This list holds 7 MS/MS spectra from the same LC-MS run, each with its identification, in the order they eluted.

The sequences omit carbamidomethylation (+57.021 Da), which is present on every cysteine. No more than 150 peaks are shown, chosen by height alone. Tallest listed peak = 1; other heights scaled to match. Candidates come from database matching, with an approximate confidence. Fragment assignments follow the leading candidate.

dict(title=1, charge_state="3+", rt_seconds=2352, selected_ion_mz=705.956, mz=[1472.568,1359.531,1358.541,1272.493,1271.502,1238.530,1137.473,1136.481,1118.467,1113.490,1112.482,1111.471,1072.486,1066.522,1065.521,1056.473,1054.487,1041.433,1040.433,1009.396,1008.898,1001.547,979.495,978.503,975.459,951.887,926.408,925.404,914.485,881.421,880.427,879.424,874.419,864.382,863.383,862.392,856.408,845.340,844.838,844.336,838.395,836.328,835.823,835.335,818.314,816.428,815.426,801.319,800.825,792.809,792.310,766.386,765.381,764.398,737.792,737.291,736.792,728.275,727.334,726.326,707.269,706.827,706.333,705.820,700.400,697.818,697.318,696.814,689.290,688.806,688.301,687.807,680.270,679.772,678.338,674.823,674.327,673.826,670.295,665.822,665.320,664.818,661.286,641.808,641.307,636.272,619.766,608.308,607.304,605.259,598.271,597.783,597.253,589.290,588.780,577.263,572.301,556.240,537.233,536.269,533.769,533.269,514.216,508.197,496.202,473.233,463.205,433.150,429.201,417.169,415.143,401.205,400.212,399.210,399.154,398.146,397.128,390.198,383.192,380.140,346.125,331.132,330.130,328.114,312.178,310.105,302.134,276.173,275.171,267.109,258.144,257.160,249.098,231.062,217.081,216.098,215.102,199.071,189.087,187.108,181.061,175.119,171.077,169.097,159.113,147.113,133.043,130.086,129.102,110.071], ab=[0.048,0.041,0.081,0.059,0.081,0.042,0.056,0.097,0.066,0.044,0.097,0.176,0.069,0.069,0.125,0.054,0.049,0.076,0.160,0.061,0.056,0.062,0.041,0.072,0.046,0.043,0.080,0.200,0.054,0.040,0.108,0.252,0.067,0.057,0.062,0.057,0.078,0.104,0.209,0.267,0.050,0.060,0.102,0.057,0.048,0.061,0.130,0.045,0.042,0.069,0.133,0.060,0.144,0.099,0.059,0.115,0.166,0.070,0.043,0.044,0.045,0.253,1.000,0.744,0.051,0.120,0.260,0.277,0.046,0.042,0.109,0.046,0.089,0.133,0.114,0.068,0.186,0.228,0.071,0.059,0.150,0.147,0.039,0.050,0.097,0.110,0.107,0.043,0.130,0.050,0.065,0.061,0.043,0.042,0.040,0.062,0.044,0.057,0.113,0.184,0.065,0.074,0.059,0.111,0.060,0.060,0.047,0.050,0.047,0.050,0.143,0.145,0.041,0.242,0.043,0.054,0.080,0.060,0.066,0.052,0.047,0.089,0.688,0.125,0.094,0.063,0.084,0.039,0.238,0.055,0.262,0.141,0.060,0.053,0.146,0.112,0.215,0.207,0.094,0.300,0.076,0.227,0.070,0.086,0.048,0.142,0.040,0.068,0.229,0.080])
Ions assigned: 175.119 y1 +R, 312.178 y2 +H, 399.210 y3 +S, 536.269 y4 +H, 607.304 y5 +A, 678.338 y6 +A, 765.381 y7 +S, 383.192 y7++, 925.404 y8 +C, 463.205 y8++, 1040.433 y9 +D, 1111.471 y10 +A, 556.240 y10++, 1271.502 y11 +C, 1358.541 y12 +S, 679.772 y12++, 1472.568 y13 +N, 736.792 y13++, 800.825 y14++ +Q, 844.336 y15++ +S, 1008.898 y18++ +DDV, 215.102 b2 +VD, 330.130 b3 +D, 429.201 b4 +V, 589.290 y5-H2O, 728.275 y13-NH3++, 792.310 y14-NH3++, 835.335 y15-H2O++, 835.823 y15-NH3++, 187.108 a2, 302.134 a3, 401.205 a4, 433.150 internal NSCA, 110.071 immonium H, 133.043 immonium C(cam), 331.132 b3 iso1, 400.212 y3 iso1, 608.308 y5 iso1, 680.270 y12++ iso1, 737.291 y13++ iso1, 737.792 y13++ iso2, 766.386 y7 iso1, 792.809 y14-NH3++ iso1, 801.319 y14++ iso1, 836.328 y15-NH3++ iso1, 844.838 y15++ iso1, 845.340 y15++ iso2, 926.408 y8 iso1, 1009.396 y18++ iso1, 1041.433 y9 iso1, 1112.482 y10 iso1, 1113.490 y10 iso2
Sequence: VDDVSQNSCADCSAAHSHR 99%
Mods: only the fixed ones | Monoisotopic mass: 2114.8494 Da | Protein: Tyrosine-protein phosphatase non-receptor type 12 (Ptpn12, P35831) | Residues whose order the peaks leave open: none
Likely co-fragmented peptide: ESESVDKVM[+15.9949]DQK (2+), giving 147.113 y1, 217.081 b2, 275.171 y2, 346.125 b3, 390.198 y3, 537.233 y4, 764.398 y6, 874.419 b8, 879.424 y7, 1065.521 y9, 1136.481 b10

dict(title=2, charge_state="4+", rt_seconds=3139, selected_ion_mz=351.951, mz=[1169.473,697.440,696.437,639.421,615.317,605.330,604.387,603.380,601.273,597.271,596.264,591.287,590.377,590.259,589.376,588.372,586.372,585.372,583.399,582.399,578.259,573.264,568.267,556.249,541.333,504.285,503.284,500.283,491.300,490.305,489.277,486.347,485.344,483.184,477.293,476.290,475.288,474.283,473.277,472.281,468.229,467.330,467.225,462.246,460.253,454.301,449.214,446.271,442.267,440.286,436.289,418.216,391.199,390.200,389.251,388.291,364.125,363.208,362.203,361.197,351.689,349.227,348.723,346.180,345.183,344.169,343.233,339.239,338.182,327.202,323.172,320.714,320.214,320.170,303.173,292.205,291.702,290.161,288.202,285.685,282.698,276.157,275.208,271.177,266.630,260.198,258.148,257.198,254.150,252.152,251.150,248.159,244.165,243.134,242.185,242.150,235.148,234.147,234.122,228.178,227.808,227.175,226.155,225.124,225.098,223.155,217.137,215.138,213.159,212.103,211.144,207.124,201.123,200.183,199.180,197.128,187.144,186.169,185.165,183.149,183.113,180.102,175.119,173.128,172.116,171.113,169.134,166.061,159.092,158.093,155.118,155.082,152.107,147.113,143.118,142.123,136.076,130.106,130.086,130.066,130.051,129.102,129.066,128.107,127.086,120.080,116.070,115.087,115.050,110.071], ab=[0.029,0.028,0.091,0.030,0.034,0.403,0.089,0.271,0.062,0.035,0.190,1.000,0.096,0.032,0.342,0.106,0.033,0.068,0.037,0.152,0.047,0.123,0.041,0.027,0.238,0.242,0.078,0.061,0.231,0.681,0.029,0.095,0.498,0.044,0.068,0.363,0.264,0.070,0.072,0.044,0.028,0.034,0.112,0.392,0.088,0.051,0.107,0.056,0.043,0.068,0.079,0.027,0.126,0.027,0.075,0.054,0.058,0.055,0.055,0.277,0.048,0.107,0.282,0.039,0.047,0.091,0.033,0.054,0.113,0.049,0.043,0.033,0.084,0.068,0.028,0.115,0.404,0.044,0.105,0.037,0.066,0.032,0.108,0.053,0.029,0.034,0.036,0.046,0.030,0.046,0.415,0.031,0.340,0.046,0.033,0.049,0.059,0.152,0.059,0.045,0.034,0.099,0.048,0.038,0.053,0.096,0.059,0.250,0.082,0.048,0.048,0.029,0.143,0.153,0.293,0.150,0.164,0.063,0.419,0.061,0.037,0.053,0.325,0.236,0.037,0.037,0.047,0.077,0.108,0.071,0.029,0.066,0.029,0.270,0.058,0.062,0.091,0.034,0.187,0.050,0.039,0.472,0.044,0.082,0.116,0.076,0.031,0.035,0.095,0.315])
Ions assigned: 147.113 y1 +K, 275.208 y2 +K, 388.291 y3 +L, 485.344 y4 +P, 582.399 y5 +P, 291.702 y5++, 639.421 y6 +G, 320.214 y6++, 696.437 y7 +G, 348.723 y7++, 251.150 b2 +LH, 338.182 b3 +S, 467.225 b4 +E, 596.264 b5 +E, 129.102 y1-H2O, 130.086 y1-NH3, 257.198 y2-H2O, 467.330 y4-H2O, 320.170 b3-H2O, 449.214 b4-H2O, 578.259 b5-H2O, 223.155 a2, 212.103 internal GGP, 339.239 internal PLK, 436.289 internal PPLK, 483.184 internal HSEE, 110.071 immonium H, 252.152 b2 iso1, 292.205 y5++ iso1, 320.714 y6++ iso1, 349.227 y7++ iso1, 468.229 b4 iso1, 486.347 y4 iso1, 583.399 y5 iso1, 597.271 b5 iso1, 697.440 y7 iso1
Sequence: LHSEELGGPPLKK 99%
Mods: none | Monoisotopic mass: 1403.7773 Da | Protein: NGFI-A-binding protein 2 (Nab2, Q61127) | Residues whose order the peaks leave open: L1-H2

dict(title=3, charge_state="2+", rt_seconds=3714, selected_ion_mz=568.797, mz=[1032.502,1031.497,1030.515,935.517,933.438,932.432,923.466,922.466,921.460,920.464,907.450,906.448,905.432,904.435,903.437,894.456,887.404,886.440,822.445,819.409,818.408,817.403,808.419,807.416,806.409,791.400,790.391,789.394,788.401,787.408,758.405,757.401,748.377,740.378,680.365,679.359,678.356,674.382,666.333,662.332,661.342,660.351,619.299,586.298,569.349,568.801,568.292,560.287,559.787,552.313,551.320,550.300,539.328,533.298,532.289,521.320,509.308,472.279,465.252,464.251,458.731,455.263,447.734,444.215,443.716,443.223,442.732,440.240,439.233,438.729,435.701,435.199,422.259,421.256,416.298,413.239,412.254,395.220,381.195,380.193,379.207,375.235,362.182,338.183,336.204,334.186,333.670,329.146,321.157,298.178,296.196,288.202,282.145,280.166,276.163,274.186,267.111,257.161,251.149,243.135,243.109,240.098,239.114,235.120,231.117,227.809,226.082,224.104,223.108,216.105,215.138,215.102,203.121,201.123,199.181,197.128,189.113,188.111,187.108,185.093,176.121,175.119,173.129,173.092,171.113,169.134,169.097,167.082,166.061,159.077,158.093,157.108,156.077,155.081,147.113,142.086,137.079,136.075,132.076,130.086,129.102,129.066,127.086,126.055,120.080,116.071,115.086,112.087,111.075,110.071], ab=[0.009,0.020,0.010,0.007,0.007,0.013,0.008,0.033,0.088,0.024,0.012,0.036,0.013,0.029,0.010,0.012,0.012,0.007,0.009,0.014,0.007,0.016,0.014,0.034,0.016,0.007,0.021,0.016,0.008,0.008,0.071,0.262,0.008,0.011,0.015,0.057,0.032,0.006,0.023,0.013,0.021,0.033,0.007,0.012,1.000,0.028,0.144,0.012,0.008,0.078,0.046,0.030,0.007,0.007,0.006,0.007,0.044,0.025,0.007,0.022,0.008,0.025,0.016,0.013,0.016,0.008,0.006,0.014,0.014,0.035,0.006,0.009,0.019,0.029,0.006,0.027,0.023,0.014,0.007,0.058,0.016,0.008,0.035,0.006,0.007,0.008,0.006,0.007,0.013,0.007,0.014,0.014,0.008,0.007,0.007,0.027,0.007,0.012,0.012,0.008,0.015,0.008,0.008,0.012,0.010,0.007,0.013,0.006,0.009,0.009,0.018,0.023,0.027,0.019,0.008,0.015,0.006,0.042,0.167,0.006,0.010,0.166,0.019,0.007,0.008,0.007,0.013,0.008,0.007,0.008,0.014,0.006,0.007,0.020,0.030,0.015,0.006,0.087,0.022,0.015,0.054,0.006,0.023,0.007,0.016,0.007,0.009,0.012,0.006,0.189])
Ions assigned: 175.119 y1 +R, 274.186 y2 +V, 375.235 y3 +T, 472.279 y4 +P, 660.351 y6 +GM, 757.401 y7 +P, 379.207 y7++, 894.456 y8 +H, 447.734 y8++, 243.135 b2 +EL, 380.193 b3 +H, 157.108 y1-H2O, 158.093 y1-NH3, 257.161 y2-NH3, 455.263 y4-NH3, 586.298 y5-NH3, 740.378 y7-NH3, 438.729 y8-H2O++, 362.182 b3-H2O, 215.138 a2, 559.787 prec-H2O++, 560.287 prec-NH3++, 568.801 prec++, 280.166 internal PTV-H2O, 298.178 internal PTV, 110.071 immonium H, 112.087 immonium R-NH3, 111.075 immonium H iso1, 176.121 y1 iso1, 381.195 b3 iso1, 439.233 y8-H2O++ iso1, 758.405 y7 iso1
Sequence: ELHPGMPTVR 99%
Mods: none | Monoisotopic mass: 1135.5808 Da | Protein: HEAT repeat-containing protein 1 (Heatr1, G3X9B1) | Residues whose order the peaks leave open: E1-L2, G5-M6
Likely co-fragmented peptide: DVNQQEFVR (2+), giving 215.102 b2, 329.146 b3, 421.256 y3, 550.300 y4, 678.356 y5, 806.409 y6, 920.464 y7

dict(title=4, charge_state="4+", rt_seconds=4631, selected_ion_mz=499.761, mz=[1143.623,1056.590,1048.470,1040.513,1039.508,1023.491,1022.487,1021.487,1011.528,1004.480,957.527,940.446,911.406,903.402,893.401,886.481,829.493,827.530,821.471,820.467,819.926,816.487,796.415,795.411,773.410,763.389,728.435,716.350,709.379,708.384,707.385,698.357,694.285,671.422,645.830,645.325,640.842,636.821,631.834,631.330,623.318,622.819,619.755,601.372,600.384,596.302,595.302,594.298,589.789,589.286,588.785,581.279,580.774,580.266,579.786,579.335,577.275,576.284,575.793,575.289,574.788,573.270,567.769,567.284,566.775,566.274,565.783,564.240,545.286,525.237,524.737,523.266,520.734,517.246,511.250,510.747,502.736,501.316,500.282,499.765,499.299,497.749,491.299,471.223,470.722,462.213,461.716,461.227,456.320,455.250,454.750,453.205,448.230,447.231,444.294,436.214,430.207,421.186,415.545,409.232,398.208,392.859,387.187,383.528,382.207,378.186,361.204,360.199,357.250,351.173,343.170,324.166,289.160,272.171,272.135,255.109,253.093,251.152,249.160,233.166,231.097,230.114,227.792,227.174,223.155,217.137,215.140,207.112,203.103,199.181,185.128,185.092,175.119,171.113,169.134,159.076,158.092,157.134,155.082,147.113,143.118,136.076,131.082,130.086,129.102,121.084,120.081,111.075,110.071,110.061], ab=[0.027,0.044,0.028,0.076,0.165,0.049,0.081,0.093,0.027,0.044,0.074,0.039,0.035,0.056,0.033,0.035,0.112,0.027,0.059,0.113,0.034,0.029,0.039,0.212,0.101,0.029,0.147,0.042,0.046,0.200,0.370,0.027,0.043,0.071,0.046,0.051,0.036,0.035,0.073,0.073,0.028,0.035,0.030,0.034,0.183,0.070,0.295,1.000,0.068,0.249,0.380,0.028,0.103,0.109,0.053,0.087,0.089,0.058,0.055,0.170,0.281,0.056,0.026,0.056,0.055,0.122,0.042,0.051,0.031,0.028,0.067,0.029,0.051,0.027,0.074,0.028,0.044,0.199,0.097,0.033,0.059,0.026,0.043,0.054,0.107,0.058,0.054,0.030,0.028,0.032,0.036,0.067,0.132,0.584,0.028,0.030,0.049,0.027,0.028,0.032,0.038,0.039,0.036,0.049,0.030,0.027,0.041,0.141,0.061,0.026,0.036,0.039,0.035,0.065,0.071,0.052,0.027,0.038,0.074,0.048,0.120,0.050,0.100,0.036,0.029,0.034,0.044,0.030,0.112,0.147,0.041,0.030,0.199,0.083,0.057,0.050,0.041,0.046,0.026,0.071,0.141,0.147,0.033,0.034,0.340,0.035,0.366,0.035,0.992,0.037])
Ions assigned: 175.119 y1 +R, 289.160 y2 +N, 360.199 y3 +A, 447.231 y4 +S, 594.298 y5 +F, 707.385 y6 +L, 820.467 y7 +L, 957.527 y8 +H, 1056.590 y9 +V, 1143.623 y10 +S, 640.842 y11++ +H, 698.357 y12++ +D, 716.350 b6, 940.446 b8 +HS, 470.722 b8++, 1039.508 b9 +V, 588.785 b10++ +H, 392.859 b10+++, 645.325 b11++ +L, 158.092 y1-NH3, 272.135 y2-NH3, 343.170 y3-NH3, 430.207 y4-NH3, 576.284 y5-H2O, 577.275 y5-NH3, 631.834 y11-H2O++, 461.716 b8-H2O++, 462.213 b8-NH3++, 1021.487 b9-H2O, 511.250 b9-H2O++, 579.786 b10-H2O++, 580.266 b10-NH3++, 636.821 b11-NH3++, 499.765 prec++++, 131.082 internal SA-CO, 159.076 internal SA, 199.181 internal LL-CO, 203.103 internal TE-CO, 223.155 internal HL-CO, 227.174 internal LL, 231.097 internal TE, 251.152 internal HL, 253.093 internal DH, 324.166 internal HSV, 461.227 internal HSVH, 110.071 immonium H, 120.081 immonium F, 111.075 immonium H iso1, 121.084 immonium F iso1, 361.204 y3 iso1, 448.230 y4 iso1, 471.223 b8++ iso1, 589.286 b10++ iso1, 589.789 b10++ iso2, 595.302 y5 iso1, 596.302 y5 iso2, 645.830 b11++ iso1, 708.384 y6 iso1, 821.471 y7 iso1, 1022.487 b9-H2O iso1, 1023.491 b9-H2O iso2, 1040.513 b9 iso1
Sequence: KTELEDHSVHLLFSANR 99%
Mods: none | Monoisotopic mass: 1995.0174 Da | Protein: Thymidylate kinase (Dtymk, P97930) | Residues whose order the peaks leave open: K1-E5

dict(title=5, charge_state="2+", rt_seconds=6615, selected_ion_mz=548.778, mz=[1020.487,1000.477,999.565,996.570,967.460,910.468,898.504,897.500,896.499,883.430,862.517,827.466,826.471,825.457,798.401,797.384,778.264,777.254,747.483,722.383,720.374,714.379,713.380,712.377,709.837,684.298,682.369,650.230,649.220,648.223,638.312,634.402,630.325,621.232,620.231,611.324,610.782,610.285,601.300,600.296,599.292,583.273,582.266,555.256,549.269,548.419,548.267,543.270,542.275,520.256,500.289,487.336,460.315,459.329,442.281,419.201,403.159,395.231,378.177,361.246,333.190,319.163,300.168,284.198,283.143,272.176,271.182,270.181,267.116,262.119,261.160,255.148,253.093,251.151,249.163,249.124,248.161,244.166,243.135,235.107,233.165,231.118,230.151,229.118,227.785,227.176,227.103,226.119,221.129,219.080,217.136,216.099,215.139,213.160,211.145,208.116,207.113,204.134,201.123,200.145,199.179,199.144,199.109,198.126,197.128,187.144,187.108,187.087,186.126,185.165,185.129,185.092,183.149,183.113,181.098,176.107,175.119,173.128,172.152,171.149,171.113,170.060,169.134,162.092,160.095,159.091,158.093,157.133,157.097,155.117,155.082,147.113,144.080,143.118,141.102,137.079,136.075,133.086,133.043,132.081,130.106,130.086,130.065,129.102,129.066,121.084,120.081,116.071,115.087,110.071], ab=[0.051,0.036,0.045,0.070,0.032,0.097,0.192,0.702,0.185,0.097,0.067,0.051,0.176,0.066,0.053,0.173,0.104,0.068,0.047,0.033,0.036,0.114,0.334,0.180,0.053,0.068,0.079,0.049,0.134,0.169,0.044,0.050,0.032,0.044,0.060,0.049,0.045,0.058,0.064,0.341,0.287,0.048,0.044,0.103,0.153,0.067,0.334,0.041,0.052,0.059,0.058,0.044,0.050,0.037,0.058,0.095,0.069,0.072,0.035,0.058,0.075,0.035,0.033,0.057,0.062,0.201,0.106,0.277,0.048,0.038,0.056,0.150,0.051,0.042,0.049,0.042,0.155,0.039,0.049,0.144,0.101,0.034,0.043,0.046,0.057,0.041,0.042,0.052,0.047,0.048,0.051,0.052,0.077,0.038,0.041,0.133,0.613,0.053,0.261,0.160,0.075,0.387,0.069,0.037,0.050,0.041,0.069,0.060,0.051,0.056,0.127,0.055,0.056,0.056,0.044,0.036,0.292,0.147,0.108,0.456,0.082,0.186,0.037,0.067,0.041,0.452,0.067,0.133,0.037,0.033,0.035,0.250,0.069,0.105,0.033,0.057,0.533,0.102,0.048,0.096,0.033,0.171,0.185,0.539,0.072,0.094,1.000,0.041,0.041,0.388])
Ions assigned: 147.113 y1 +K, 248.161 y2 +T, 395.231 y3 +F, 555.256 y4 +C, 684.298 y5 +E, 797.384 y6 +L, 910.468 y7 +L, 300.168 b2 +WL, 129.102 y1-H2O, 130.086 y1-NH3, 230.151 y2-H2O, 272.176 a2, 120.081 immonium F, 133.043 immonium C(cam), 159.091 immonium W, 121.084 immonium F iso1, 130.106 y1-H2O iso1, 160.095 immonium W iso1, 249.163 y2 iso1
Sequence: WLLECFTK 99%
Mods: only the fixed ones | Monoisotopic mass: 1095.5423 Da | Protein: DNA topoisomerase 2-binding protein 1 (Topbp1, Q6ZQF0) | Residues whose order the peaks leave open: none
Likely co-fragmented peptide: VVALLGFGYR (2+), giving 175.119 y1, 199.144 b2, 270.181 b3, 542.275 y4, 599.292 y5, 712.377 y6, 825.457 y7, 896.499 y8

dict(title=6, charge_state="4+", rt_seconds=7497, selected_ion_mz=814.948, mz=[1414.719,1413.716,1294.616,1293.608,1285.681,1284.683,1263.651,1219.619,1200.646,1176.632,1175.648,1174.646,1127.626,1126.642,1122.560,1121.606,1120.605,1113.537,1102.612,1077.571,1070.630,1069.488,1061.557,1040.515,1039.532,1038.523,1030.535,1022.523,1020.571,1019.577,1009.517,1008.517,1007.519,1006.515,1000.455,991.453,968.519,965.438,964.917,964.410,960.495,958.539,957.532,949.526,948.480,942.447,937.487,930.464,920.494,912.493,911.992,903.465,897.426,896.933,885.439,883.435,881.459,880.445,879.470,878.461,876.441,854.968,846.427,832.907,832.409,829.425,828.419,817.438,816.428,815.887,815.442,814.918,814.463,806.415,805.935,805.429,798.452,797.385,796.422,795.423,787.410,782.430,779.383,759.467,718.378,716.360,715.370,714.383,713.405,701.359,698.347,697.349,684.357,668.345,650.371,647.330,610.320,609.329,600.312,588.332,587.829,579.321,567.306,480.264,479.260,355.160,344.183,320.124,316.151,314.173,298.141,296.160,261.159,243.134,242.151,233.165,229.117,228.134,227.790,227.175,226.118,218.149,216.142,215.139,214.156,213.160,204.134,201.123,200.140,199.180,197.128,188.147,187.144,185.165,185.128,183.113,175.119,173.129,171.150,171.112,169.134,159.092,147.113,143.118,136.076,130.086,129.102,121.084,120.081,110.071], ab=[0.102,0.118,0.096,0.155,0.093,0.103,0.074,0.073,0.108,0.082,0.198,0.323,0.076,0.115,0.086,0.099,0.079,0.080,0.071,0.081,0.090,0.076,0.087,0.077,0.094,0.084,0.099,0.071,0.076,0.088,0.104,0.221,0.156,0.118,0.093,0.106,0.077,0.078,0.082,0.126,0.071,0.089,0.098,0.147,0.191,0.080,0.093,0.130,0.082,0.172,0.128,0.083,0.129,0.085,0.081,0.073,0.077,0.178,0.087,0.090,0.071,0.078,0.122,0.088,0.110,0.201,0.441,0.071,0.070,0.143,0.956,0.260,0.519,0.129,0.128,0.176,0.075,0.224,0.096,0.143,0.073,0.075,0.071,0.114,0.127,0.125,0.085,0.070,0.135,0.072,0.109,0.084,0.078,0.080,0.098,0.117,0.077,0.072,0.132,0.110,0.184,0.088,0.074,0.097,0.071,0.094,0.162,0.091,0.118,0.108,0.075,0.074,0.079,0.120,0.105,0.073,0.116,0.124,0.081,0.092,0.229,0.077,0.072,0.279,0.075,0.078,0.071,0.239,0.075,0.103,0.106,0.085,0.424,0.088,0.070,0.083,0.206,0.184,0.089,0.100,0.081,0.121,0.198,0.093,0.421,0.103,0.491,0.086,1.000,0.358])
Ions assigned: 147.113 y1 +K, 218.149 y2 +A, 949.526 y8, 1077.571 y9 +Q, 1174.646 y10 +P, 587.829 y10++, 600.312 b5, 713.405 b6 +L, 828.419 b7 +D, 1039.532 b9 +PN, 684.357 b12++ +KSL, 805.429 b14++ +LE, 854.968 b15++ +V, 911.992 b16++ +N, 968.519 b17++ +L, 129.102 y1-H2O, 130.086 y1-NH3, 200.140 y2-H2O, 201.123 y2-NH3, 579.321 y10-NH3++, 903.465 b16-NH3++, 298.141 internal DVT-H2O, 316.151 internal DVT, 344.183 internal ETL, 355.160 internal PQE, 716.360 internal PQETLF, 120.081 immonium F, 121.084 immonium F iso1, 588.332 y10++ iso1, 805.935 b14++ iso1, 829.425 b7 iso1, 912.493 b16++ iso1, 1175.648 y10 iso1
Sequence: RDVTQLDPNKSLLEVNLFPQETLFLQAK 90%
Mods: none | Monoisotopic mass: 3255.7503 Da | Protein: FAS-associated factor 1 (Faf1, P54731) | Residues whose order the peaks leave open: R1-Q5, P8-N9, K10-L12, L13-E14, E21-Q26

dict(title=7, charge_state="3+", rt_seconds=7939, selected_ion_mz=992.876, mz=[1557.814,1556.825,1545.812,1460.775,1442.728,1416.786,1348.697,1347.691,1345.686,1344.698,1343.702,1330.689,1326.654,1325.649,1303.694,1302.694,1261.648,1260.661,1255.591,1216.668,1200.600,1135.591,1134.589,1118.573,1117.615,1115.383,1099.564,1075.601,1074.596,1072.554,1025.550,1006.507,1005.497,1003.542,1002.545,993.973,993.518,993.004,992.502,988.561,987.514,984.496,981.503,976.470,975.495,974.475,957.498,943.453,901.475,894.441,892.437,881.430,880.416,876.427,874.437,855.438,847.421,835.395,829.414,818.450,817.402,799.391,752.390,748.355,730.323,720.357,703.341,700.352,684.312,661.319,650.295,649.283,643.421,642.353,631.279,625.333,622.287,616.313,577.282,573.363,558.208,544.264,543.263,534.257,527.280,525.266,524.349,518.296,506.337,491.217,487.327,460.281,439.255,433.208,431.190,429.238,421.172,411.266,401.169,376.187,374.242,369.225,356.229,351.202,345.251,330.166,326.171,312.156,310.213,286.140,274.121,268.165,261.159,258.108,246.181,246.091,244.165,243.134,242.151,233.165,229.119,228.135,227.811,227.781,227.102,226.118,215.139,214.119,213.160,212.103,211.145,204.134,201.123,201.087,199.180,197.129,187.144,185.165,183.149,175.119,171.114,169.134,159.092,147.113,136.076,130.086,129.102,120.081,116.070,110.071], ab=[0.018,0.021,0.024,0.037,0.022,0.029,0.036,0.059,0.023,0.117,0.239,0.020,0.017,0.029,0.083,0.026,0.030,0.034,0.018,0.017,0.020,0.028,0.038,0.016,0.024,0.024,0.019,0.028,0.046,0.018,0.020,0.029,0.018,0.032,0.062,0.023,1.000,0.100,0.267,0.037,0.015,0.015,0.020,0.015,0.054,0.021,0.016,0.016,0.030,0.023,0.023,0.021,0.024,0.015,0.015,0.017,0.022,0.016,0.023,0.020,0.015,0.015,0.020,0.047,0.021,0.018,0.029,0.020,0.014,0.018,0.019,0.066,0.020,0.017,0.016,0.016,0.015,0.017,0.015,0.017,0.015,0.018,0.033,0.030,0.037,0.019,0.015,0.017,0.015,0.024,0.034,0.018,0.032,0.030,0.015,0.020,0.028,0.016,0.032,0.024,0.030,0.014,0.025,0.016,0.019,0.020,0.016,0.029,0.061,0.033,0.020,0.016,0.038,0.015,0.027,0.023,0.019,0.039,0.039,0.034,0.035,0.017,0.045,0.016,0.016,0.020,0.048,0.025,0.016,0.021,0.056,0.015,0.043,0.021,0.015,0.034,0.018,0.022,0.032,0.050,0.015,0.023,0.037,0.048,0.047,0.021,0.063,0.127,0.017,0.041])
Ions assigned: 147.113 y1 +K, 246.181 y2 +V, 487.327 y4 +IQ, 244.165 y4++, 643.421 y6 +GV, 1002.545 y9 +TEE, 1216.668 y11 +TL, 1303.694 y12 +S, 261.159 b2 +IF, 374.242 b3 +L, 987.514 b9, 1134.589 b10 +F, 1330.689 b12 +PV, 129.102 y1-H2O, 130.086 y1-NH3, 356.229 b3-H2O, 233.165 a2, 120.081 immonium F, 1003.542 y9 iso1, 1135.591 b10 iso1
Sequence: IFLDLQAEGFPVIETSTLTEEGVIQVK 90%
Mods: none | Monoisotopic mass: 2975.5743 Da | Protein: GTP-binding protein 4 (Gtpbp4, Q99ME9) | Residues whose order the peaks leave open: I1-F2, D4-G9, P11-V12, I13-T15, T17-L18, T19-E21, G22-V23, I24-Q25

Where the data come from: Sample species: Mus musculus. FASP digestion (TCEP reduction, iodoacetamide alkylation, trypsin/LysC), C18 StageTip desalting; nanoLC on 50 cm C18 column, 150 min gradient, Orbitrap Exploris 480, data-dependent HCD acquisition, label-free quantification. Enzyme used for proteolysis: trypsin. For these measurements the instrument was Orbitrap Exploris 480 and fragmentation was done by HCD.